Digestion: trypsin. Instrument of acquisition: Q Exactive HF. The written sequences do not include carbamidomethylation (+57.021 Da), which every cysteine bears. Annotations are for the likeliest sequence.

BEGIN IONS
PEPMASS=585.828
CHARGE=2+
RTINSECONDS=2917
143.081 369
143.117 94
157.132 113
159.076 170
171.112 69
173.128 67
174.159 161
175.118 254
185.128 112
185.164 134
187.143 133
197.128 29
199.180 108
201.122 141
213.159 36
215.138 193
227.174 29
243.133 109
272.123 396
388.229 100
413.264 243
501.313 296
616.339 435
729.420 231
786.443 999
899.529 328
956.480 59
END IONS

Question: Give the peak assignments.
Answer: y1 +R at 175.118 | y4 +AAA at 388.229 | y5 +I at 501.313 | y6 +D at 616.339 | y7 +L at 729.420 | y8 +G at 786.443 | y9 +L at 899.529 | b2 +AA at 143.081 | b3 +E at 272.123 | int. LG-CO at 143.117 | int. IA-CO at 157.132 | int. LG at 171.112 | int. IA at 185.128 | int. EL-CO at 215.138 | int. EL at 243.133

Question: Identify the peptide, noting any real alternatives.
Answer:
#1 AAELGLDIAAAR, 99%

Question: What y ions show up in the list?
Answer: y1, y4, y5, y6, y7, y8 and y9.

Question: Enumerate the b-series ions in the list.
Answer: b2 and b3.

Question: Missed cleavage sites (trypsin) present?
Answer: Count: 0.